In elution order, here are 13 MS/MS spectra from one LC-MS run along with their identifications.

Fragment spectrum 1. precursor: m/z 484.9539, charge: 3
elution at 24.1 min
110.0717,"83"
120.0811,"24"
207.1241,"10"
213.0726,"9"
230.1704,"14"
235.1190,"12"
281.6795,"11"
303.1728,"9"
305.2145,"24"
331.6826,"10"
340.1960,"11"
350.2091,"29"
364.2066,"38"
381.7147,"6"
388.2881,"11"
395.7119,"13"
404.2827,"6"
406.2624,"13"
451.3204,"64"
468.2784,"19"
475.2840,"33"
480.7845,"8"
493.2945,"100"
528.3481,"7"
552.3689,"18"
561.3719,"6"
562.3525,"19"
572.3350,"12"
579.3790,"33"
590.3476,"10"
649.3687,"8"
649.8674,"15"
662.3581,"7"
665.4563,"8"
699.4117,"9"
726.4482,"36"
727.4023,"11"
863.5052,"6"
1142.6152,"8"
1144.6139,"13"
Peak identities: y1 +K(tmtpro) (451.3204); y2 +Q (579.3790); y3 +F (726.4482); y4 +H (863.5052); y5 2+ +P (480.7845); b1 +(tmtpro)-T (406.2624); b2 +S (493.2945); b3 +P (590.3476); b4 +H (727.4023); b4 2+ (364.2066); y2-H2O (561.3719); y2-NH3 2+ (281.6795); b2-H2O (475.2840); b3-H2O (572.3350); a3 (562.3525); a4 (699.4117); int. PH-CO (207.1241); int. PH (235.1190); imm H (110.0717); imm F (120.0811); tag ion (305.2145)
Best hit: (tmtpro)-TSPHFQK(tmtpro) - 99%
Measured neutral mass: 1451.840 Da; Stretches of unproven order: none

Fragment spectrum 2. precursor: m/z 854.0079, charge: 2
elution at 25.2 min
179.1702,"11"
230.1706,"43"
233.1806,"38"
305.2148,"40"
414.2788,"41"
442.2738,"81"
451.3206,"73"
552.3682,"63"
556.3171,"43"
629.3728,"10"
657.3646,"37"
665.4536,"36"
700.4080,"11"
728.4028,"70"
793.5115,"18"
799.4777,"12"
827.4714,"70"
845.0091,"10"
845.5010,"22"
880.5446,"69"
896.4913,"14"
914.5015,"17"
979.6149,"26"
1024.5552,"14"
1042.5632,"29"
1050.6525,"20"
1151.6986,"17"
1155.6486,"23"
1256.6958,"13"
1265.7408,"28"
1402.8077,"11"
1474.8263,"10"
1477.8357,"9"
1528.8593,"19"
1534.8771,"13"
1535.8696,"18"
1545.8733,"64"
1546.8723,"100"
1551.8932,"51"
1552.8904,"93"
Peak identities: y1 +K(tmtpro) (451.3206); y2 +T (552.3682); y3 +L (665.4536); y4 +Q (793.5115); y5 +S (880.5446); y6 +V (979.6149); y7 +A (1050.6525); y8 +T (1151.6986); y9 +N (1265.7408); b1 +(tmtpro)-H (442.2738); b2 +N (556.3171); b3 +T (657.3646); b4 +A (728.4028); b5 +V (827.4714); b6 +S (914.5015); b7 +Q (1042.5632); b8 +L (1155.6486); b9 +T (1256.6958); b6-H2O (896.4913); b7-H2O (1024.5552); a1 (414.2788); a3 (629.3728); a4 (700.4080); a5 (799.4777); precursor-H2O 2+ (845.0091); precursor-NH3 2+ (845.5010); tag ion (305.2148)
Best hit: (tmtpro)-HNTAVSQLTK(tmtpro) - 99%
Measured neutral mass: 1706.001 Da; Stretches of unproven order: none

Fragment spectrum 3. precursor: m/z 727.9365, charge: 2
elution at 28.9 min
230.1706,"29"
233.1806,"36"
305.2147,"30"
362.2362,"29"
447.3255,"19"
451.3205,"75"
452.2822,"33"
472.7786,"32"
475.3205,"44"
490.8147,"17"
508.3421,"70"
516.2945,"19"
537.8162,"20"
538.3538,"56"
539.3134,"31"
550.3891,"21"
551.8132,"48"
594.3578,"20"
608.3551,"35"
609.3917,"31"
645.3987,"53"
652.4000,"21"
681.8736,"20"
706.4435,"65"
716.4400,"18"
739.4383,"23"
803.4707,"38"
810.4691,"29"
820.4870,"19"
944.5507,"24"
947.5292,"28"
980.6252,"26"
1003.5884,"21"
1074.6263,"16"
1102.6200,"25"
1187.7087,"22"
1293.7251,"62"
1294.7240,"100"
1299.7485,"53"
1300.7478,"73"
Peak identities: y1 +K(tmtpro) (451.3205); y2 +G (508.3421); y3 +H (645.3987); y4 +A (716.4400); y5 +S (803.4707); y7 +SI (1003.5884); b1 +(tmtpro)-F (452.2822); b2 +S (539.3134); b3 +I (652.4000); b4 +S (739.4383); b5 +A (810.4691); b6 +H (947.5292); tag ion (305.2147)
Best hit: (tmtpro)-FSISAHGK(tmtpro) - 99%
Measured neutral mass: 1453.858 Da; Stretches of unproven order: none

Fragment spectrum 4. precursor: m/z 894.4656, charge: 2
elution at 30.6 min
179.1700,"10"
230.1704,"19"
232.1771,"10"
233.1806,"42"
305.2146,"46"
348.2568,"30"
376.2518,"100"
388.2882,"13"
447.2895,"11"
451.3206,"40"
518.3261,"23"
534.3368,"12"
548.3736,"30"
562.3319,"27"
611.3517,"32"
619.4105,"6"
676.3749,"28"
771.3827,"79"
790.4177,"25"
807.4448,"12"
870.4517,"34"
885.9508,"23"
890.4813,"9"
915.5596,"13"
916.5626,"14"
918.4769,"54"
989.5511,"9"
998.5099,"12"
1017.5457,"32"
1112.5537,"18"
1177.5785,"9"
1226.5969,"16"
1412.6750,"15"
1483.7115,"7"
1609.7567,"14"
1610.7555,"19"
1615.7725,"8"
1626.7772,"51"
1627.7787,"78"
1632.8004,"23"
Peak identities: y1 +K(tmtpro) (451.3206); y2 +C(cam) (611.3517); y3 +C(cam) (771.3827); y4 +V (870.4517); y5 +Q (998.5099); y6 +N (1112.5537); y7 +N (1226.5969); y8 +W (1412.6750); b1 +(tmtpro)-A (376.2518); b2 +W (562.3319); b3 +N (676.3749); b4 +N (790.4177); b5 +Q (918.4769); b6 +V (1017.5457); b7 +C(cam) (1177.5785); a1 (348.2568); a2 (534.3368); a5 (890.4813); a6 (989.5511); precursor-NH3 2+ (885.9508); tag ion (305.2146)
Best hit: (tmtpro)-AWNNQVC(cam)C(cam)K(tmtpro) - 99%
Measured neutral mass: 1786.917 Da; Stretches of unproven order: none

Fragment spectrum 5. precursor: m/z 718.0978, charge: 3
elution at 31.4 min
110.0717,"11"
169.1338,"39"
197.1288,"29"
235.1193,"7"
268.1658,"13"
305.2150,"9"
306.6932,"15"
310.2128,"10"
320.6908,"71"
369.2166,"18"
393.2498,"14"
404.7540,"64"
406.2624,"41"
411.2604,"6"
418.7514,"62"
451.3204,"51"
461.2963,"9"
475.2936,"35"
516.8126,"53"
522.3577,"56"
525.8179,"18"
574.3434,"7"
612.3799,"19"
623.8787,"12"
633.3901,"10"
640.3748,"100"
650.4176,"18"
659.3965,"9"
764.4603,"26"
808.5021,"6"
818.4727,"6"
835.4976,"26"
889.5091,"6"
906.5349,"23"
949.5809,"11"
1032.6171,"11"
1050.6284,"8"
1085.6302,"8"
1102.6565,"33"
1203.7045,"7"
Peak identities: y1 +K(tmtpro) (451.3204); y2 +A (522.3577); y3 +Q (650.4176); y4 +N (764.4603); y5 +A (835.4976); y6 +A (906.5349); y8 +PV (1102.6565); y9 +T (1203.7045); b1 +(tmtpro)-T (406.2624); b3 +PH (640.3748); b3 2+ (320.6908); b4 2+ +P (369.2166); b5 2+ +V (418.7514); b6 +L (949.5809); b6 2+ (475.2936); b7 +T (1050.6284); b7 2+ (525.8179); b8 2+ +P (574.3434); b9 2+ +V (623.8787); b10 2+ +A (659.3965); y3-NH3 (633.3901); y6-NH3 (889.5091); y8-NH3 (1085.6302); b7-H2O (1032.6171); b7-H2O 2+ (516.8126); a3 (612.3799); int. PV-CO (169.1338); int. PV (197.1288); int. PH (235.1193); int. PVA (268.1658); int. PVL (310.2128); int. PVLT (411.2604); imm H (110.0717); tag ion (305.2150)
Best hit: (tmtpro)-TPHPVLTPVAANQAK(tmtpro) - 99%
Measured neutral mass: 2151.272 Da; Stretches of unproven order: P2-H3

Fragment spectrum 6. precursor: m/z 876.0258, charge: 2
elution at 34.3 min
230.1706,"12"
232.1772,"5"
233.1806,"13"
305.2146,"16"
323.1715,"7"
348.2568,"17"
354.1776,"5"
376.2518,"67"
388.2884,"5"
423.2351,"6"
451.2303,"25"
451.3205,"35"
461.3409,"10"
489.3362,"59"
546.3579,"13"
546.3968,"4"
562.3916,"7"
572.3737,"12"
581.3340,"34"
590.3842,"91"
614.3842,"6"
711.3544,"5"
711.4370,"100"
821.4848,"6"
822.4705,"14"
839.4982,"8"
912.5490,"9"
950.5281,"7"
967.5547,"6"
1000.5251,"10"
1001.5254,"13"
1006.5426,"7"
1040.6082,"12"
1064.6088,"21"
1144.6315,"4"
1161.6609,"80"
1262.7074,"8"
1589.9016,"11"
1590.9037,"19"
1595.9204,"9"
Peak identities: y1 +K(tmtpro) (451.3205); y2 +Y (614.3842); y3 +P (711.4370); y4 +Q (839.4982); y5 +Q (967.5547); y6 +P (1064.6088); y7 +P (1161.6609); y7 2+ (581.3340); y8 +T (1262.7074); b1 +(tmtpro)-A (376.2518); b2 +I (489.3362); b3 +T (590.3842); b6 +PPQ (912.5490); b7 +Q (1040.6082); y4-H2O (821.4848); y4-NH3 (822.4705); y5-NH3 (950.5281); y7-NH3 (1144.6315); b3-H2O (572.3737); a1 (348.2568); a2 (461.3409); a3 (562.3916); int. PPQ (323.1715); int. PQQ (354.1776); int. PPQQ (451.2303); tag ion (305.2146)
Best hit: (tmtpro)-AITPPQQPYK(tmtpro) - 99%
Measured neutral mass: 1750.037 Da; Stretches of unproven order: none

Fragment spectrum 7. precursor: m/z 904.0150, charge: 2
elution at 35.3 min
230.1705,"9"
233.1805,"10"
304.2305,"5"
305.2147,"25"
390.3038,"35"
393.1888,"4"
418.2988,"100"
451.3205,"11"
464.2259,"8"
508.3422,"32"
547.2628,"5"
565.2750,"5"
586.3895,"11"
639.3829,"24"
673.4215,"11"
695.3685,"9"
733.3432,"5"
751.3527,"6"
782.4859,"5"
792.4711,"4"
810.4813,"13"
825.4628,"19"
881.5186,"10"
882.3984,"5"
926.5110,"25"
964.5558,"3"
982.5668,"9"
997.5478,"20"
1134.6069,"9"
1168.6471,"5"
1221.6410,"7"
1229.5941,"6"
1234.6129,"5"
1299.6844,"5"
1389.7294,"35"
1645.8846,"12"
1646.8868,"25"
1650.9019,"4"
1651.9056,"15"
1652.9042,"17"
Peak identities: y1 +K(tmtpro) (451.3205); y2 +G (508.3422); y3 +M (639.3829); y4 +W (825.4628); y5 +T (926.5110); y6 +A (997.5478); y7 +H (1134.6069); y8 +S (1221.6410); y10 +PA (1389.7294); y10 2+ (695.3685); b1 +(tmtpro)-L (418.2988); b3 +PA (586.3895); b4 +S (673.4215); b5 +H (810.4813); b6 +A (881.5186); b7 +T (982.5668); b8 +W (1168.6471); b9 +M (1299.6844); b5-H2O (792.4711); b7-H2O (964.5558); a1 (390.3038); a5 (782.4859); int. PASH (393.1888); int. PASHA (464.2259); int. PASHAT (565.2750); tag ion (305.2147)
Best hit: (tmtpro)-LPASHATWMGK(tmtpro) - 99%
Measured neutral mass: 1806.015 Da; Stretches of unproven order: P2-A3

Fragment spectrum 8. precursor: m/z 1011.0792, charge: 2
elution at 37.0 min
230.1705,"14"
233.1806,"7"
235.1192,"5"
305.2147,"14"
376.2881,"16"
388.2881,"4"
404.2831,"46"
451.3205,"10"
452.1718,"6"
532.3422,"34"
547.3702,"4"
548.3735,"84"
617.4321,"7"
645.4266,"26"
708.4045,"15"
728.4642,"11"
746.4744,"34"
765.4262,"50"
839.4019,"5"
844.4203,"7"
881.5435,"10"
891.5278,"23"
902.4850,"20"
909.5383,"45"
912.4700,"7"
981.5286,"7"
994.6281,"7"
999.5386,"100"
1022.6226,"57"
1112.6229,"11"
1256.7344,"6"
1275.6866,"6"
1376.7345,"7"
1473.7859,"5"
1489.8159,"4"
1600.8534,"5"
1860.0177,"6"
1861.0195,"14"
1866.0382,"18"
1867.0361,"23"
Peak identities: y1 +K(tmtpro) (451.3205); y2 +P (548.3735); y3 +C(cam) (708.4045); y4 +G (765.4262); y5 +H (902.4850); y6 +P (999.5386); y7 +L (1112.6229); y8 +Y (1275.6866); y9 +T (1376.7345); y10 +L (1489.8159); b1 +(tmtpro)-V (404.2831); b2 +Q (532.3422); b3 +L (645.4266); b4 +T (746.4744); b5 +Y (909.5383); b6 +L (1022.6226); b8 +PH (1256.7344); b10 +GC(cam) (1473.7859); y11-NH3 (1600.8534); b4-H2O (728.4642); b5-H2O (891.5278); a1 (376.2881); a3 (617.4321); a5 (881.5435); a6 (994.6281); int. PH (235.1192); int. PHGC(cam) (452.1718); tag ion (305.2147)
Best hit: (tmtpro)-VQLTYLPHGC(cam)PK(tmtpro) - 99%
Measured neutral mass: 2020.144 Da; Stretches of unproven order: none

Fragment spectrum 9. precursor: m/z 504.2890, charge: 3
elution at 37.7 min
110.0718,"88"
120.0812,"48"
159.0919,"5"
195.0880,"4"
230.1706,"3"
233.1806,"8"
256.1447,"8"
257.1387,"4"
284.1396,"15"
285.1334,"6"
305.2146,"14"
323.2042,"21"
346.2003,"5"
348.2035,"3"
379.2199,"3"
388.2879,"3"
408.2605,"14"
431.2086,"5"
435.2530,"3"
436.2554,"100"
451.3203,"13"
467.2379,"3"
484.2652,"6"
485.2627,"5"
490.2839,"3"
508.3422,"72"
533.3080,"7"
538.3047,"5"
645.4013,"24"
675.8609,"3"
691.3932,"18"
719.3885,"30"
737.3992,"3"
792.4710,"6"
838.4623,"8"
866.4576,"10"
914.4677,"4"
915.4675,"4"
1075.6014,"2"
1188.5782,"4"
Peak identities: y1 +K(tmtpro) (451.3203); y2 +G (508.3422); y3 +H (645.4013); y3 2+ (323.2042); y4 +F (792.4710); y6 +PW (1075.6014); y6 2+ (538.3047); b1 +(tmtpro)-M (436.2554); b2 +P (533.3080); b3 +W (719.3885); b4 +F (866.4576); a1 (408.2605); a3 (691.3932); a4 (838.4623); int. HG (195.0880); int. PW-CO (256.1447); int. FH-CO (257.1387); int. PW (284.1396); int. FH (285.1334); int. PWF (431.2086); imm H (110.0718); imm F (120.0812); imm W (159.0919); tag ion (305.2146)
Best hit: (tmtpro)-MPWFHGK(tmtpro) - 99%
Measured neutral mass: 1509.845 Da; Stretches of unproven order: none

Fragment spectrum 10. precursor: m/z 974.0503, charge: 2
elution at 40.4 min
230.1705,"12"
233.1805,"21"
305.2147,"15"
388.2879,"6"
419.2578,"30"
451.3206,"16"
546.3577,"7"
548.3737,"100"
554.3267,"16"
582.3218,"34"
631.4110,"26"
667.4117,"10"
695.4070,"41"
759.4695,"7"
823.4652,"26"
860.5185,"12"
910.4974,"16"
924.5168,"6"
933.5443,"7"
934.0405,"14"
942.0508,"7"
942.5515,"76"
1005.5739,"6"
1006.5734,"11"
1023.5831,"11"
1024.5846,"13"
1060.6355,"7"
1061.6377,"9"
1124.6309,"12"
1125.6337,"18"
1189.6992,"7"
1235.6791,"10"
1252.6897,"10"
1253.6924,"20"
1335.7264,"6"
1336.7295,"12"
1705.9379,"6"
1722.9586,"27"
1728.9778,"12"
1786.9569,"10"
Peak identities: y1 +K(tmtpro) (451.3206); y2 +P (548.3737); y5 +TQM(ox) (924.5168); b1 +(tmtpro)-N (419.2578); b2 +Y (582.3218); b3 +I (695.4070); b4 +Q (823.4652); b5 +S (910.4974); b6 +L (1023.5831); b7 +T (1124.6309); b8 +Q (1252.6897); y3-CH4SO (631.4110); y4-CH4SO (759.4695); y5-CH4SO (860.5185); y7-CH4SO (1060.6355); b6-H2O (1005.5739); b9-CH4SO (1335.7264); a2 (554.3267); a3 (667.4117); precursor-CH4SO 2+ (942.0508); tag ion (305.2147); b6 iso1 (1024.5846); y7-CH4SO iso1 (1061.6377)
Best hit: (tmtpro)-NYIQSLTQM(ox)PK(tmtpro) - 99%
Measured neutral mass: 1946.086 Da; Stretches of unproven order: none

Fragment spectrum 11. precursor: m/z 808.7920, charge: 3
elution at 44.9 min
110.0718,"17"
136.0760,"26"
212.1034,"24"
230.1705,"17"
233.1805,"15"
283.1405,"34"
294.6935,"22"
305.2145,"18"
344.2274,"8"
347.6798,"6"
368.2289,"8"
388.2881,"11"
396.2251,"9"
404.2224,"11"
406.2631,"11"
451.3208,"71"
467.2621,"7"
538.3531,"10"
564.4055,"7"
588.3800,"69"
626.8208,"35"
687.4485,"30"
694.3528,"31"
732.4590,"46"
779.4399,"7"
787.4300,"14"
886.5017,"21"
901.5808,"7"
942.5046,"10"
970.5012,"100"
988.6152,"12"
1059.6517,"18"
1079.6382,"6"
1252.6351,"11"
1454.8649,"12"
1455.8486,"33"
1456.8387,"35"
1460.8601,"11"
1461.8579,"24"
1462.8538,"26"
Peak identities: y1 +K(tmtpro) (451.3208); y2 +H (588.3800); y2 2+ (294.6935); y3 +V (687.4485); y3 2+ (344.2274); y5 +TL (901.5808); y6 +S (988.6152); y7 +A (1059.6517); y11 (1454.8649); b1 +(tmtpro)-T (406.2631); b3 +C(cam)Q (694.3528); b5 +LY (970.5012); b8 +PNA (1252.6351); a5 (942.5046); int. PN (212.1034); int. PNA (283.1405); int. PNAI (396.2251); int. PNAIA (467.2621); imm H (110.0718); imm Y (136.0760); tag ion (305.2145)
Best hit: (tmtpro)-TC(cam)QLYPNAIASTLVHK(tmtpro) - 99%
Measured neutral mass: 2423.354 Da; Stretches of unproven order: C2-Q3, L4-Y5, P6-A8, T12-L13

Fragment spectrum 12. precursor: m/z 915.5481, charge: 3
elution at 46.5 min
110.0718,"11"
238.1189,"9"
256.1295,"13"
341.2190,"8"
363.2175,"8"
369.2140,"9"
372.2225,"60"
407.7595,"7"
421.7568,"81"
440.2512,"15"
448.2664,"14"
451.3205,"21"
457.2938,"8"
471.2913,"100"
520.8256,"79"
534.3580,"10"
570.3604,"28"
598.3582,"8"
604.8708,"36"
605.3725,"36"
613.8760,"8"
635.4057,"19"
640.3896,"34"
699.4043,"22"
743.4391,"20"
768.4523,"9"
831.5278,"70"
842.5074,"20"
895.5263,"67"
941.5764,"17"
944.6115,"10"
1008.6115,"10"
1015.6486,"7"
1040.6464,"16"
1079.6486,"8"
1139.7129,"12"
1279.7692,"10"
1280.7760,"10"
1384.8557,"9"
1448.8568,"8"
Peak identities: y1 +K(tmtpro) (451.3205); y2 +M(ox) (598.3582); y3 +T (699.4043); y5 +PV (895.5263); y5 2+ (448.2664); y6 +L (1008.6115); y7 +A (1079.6486); b4 (743.4391); b4 2+ (372.2225); b5 +V (842.5074); b5 2+ (421.7568); b6 +V (941.5764); b6 2+ (471.2913); b7 +V (1040.6464); b7 2+ (520.8256); b8 +V (1139.7129); b8 2+ (570.3604); b9 2+ +S (613.8760); y2-CH4SO (534.3580); y3-CH4SO (635.4057); y5-CH4SO (831.5278); y6-CH4SO (944.6115); y7-CH4SO (1015.6486); b4-H2O 2+ (363.2175); b9-H2O 2+ (604.8708); b10-H2O (1279.7692); b10-H2O 2+ (640.3896); int. SAP-H2O (238.1189); int. SAP (256.1295); int. PSAI (369.2140); int. PSAIA (440.2512); imm H (110.0718); b9-H2O 2+ iso1 (605.3725); b10-H2O iso1 (1280.7760)
Best hit: (tmtpro)-TVTHVVVVSAPSAIALPVTM(ox)K(tmtpro) - 99%
Measured neutral mass: 2743.622 Da; Stretches of unproven order: T1-H4, A10-I14, P17-V18

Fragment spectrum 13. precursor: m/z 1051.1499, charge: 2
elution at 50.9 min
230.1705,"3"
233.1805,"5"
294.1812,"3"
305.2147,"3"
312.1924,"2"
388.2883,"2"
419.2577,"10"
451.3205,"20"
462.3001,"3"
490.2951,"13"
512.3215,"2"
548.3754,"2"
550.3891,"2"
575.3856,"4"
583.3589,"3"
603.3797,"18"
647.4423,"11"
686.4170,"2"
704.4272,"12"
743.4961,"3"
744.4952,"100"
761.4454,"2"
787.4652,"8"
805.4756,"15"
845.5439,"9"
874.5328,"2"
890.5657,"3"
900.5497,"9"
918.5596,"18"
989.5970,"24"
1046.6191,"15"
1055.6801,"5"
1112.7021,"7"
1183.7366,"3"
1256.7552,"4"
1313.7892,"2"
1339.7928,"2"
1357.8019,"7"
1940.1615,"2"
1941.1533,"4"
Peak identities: y1 +K(tmtpro) (451.3205); y2 +V (550.3891); y3 +P (647.4423); y4 +P (744.4952); y5 +T (845.5439); y7 +PL (1055.6801); y8 +G (1112.7021); y9 +A (1183.7366); b1 +(tmtpro)-N (419.2577); b2 +A (490.2951); b3 +L (603.3797); b4 +T (704.4272); b5 +T (805.4756); b6 +L (918.5596); b7 +A (989.5970); b8 +G (1046.6191); b10 +PL (1256.7552); b11 +T (1357.8019); b4-H2O (686.4170); b5-H2O (787.4652); b6-H2O (900.5497); b11-H2O (1339.7928); a2 (462.3001); a3 (575.3856); a6 (890.5657); int. PPV (294.1812); int. PLT (312.1924); tag ion (305.2147)
Best hit: (tmtpro)-NALTTLAGPLTPPVK(tmtpro) - 99%
Measured neutral mass: 2100.285 Da; Stretches of unproven order: P9-L10

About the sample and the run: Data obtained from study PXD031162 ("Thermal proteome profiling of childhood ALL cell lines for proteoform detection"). The sample was prepared from Homo sapiens. Cells heated 3 min at 8 temperatures (41–63 °C), freeze-thaw lysis, soluble fraction digested with Lys-C/trypsin, TMTpro 16-plex labeled (two cell lines per set), HiRIEF fractionation (pI 3-10), nanoLC C18 on Q Exactive HF, DDA top5 HCD. Sample conditions: material: cells; health: childhood B cell precursor acute lymphoblastic leukemia; extract: soluble protein after heat treatment; fraction: 57. The peptides come from proteins digested with trypsin. How were the spectra acquired? On Q Exactive HF, using HCD.